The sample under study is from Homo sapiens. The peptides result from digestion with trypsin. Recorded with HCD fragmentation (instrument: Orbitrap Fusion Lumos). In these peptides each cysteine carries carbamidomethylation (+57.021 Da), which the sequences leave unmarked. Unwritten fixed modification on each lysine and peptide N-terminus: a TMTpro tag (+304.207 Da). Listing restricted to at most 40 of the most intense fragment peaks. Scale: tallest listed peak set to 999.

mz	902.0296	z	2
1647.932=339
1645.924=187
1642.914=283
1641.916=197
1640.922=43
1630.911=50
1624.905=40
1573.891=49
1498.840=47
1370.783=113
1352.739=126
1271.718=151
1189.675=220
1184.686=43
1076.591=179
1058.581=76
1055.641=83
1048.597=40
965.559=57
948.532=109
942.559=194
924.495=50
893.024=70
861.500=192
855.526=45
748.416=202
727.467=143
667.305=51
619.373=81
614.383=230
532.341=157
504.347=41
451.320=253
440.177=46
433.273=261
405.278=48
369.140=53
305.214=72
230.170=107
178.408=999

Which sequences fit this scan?
QVSELSQLYK
Match confidence: 0.99
Other candidates: -

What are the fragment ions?
305.214,whole tag
405.278,a1
433.273,b1
451.320,y1
504.347,a2
532.341,b2
614.383,y2
619.373,b3
727.467,y3
748.416,b4
855.526,y4
861.500,b5
893.024,parent-H2O²⁺
942.559,y5
948.532,b6
1048.597,a7
1055.641,y6
1058.581,b7-H2O
1076.591,b7
1184.686,y7
1189.675,b8
1271.718,y8
1352.739,b9
1370.783,y9

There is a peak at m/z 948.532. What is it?
That peak, m/z 948.532, is b6: the first 6 residues (QVSELS), charge 1+.

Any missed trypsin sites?
No site was missed.